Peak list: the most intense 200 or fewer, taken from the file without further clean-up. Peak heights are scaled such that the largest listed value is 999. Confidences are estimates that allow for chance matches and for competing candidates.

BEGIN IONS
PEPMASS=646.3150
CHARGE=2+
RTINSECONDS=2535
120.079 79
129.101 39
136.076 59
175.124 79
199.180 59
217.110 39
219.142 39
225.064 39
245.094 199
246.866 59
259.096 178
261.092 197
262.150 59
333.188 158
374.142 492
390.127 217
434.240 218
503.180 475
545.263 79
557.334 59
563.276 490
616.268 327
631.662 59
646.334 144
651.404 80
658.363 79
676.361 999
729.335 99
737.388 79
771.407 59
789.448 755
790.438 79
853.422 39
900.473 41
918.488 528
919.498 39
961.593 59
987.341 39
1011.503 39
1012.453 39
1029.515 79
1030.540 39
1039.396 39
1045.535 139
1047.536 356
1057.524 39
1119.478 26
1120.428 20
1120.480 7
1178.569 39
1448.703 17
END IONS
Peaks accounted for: 262.150 (y2); 333.188 (y3); 434.240 (y4); 563.276 (y5); 676.361 (y6); 789.448 (y7); 918.488 (y8); 1047.536 (y9); 1178.569 (y10); 245.094 (b2); 374.142 (b3); 503.180 (b4); 616.268 (b5); 545.263 (y5-H2O); 900.473 (y8-H2O); 1029.515 (y9-H2O); 1012.453 (b9-H2O); 261.092 (int. ME); 919.498 (y8 iso1)
Possible sequences: {"[Acetyl]-AMEEILETASR": "almost certain"}
PTMs: acetylation on the N-terminus | Calculated mass: 1290.6126 Da | Explained intensity: 72% | Cleavages seen: 9 of 10 | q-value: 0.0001 | Source protein: Eukaryotic translation initiation factor 3 subunit B (CEY00_Acc16162, A0A2R6QPW7) | Residues: 2-12 | Species: Actinidia chinensis | Measured neutral mass: 1290.615 Da | Order not fixed by the main ion series: S10-R11

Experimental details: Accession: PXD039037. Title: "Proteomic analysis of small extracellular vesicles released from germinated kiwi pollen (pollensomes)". Organism(s): Actinidia chinensis. Conditions of this sample: material: extracellular vesicles from pollen; treatment: germinated pollen; medium: germination medium (10% sucrose, boric acid, calcium nitrate). Cleavage enzyme: trypsin. Run on TripleTOF 6600.